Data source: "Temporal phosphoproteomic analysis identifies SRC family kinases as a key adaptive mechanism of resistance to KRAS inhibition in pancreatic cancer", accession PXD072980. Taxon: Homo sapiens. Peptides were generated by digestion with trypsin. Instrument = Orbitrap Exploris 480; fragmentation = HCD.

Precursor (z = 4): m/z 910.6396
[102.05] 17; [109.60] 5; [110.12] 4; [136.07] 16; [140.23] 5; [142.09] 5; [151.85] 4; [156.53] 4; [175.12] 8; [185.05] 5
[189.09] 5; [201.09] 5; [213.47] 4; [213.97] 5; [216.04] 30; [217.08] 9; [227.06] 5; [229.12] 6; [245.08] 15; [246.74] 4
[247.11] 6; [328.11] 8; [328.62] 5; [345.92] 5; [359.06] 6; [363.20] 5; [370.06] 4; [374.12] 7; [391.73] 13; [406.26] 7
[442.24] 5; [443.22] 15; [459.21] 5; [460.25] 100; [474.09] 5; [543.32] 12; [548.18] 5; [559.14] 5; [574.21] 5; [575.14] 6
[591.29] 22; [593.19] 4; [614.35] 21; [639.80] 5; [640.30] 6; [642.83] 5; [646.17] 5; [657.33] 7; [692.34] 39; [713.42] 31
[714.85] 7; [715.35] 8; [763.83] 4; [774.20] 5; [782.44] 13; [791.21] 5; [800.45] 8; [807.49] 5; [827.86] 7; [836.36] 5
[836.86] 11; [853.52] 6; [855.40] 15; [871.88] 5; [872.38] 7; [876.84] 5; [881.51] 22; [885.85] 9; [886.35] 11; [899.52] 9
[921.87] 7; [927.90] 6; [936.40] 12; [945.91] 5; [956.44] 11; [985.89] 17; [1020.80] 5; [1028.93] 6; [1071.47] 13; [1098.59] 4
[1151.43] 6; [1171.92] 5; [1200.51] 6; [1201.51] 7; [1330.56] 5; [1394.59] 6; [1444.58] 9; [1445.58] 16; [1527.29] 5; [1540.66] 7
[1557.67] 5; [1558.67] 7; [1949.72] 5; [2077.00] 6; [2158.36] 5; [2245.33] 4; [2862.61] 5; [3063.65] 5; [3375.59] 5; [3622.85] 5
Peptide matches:
1) (+304.21)-THAVSVS(+79.97)ETDDY(+79.97)AEIIDEEDTYTMPSTR (possible)
2) (+304.21)-THAVSVSET(+79.97)DDY(+79.97)AEIIDEEDTYTMPSTR (possible)
Too few site-determining ions to place the modification firmly.
Protein match: Focal adhesion kinase 1 (PTK2, Q05397)
Location: 386-413
Protein's organism: Homo sapiens
Neutral mass: 3638.529 Da
Identified fragments for the leading candidate: 175.12 -> y1, 363.20 -> y3, 460.25 -> y4, 591.29 -> y5, 692.34 -> y6, 855.40 -> y7, 956.44 -> y8, 1071.47 -> y9, 1200.51 -> y10, 1444.58 -> y12, 1557.67 -> y13, 406.26 -> b1, 543.32 -> b2, 614.35 -> b3, 713.42 -> b4, 800.45 -> b5, 899.52 -> b6, 763.83 -> b11²⁺, 442.24 -> y4-H2O, 443.22 -> y4-NH3, 782.44 -> b5-H2O, 391.73 -> b5-H2O²⁺, 881.51 -> b6-H2O, 639.80 -> b9-H2O²⁺, 657.33 -> b10-H3PO4²⁺, 714.85 -> b11-H3PO4²⁺, 836.36 -> b12-H3PO4²⁺, 871.88 -> b13-H3PO4²⁺, 936.40 -> b14-H3PO4²⁺, 189.09 -> internal ST, 201.09 -> internal AE, 217.08 -> internal TD, 227.06 -> internal DE-H2O, 229.12 -> internal ID, 245.08 -> internal DE, 359.06 -> internal DY(+79.97), 374.12 -> internal DEE, 474.09 -> internal DDY(+79.97), 559.14 -> internal DY(+79.97)AE, 575.14 -> internal TDDY(+79.97), 102.05 -> imm. E, 136.07 -> imm. Y, 216.04 -> imm. Y(ph), 640.30 -> b9-H2O²⁺ isotope, 715.35 -> b11-H3PO4²⁺ isotope, 872.38 -> b13-H3PO4²⁺ isotope, 1201.51 -> y10 isotope, 1445.58 -> y12 isotope, 1558.67 -> y13 isotope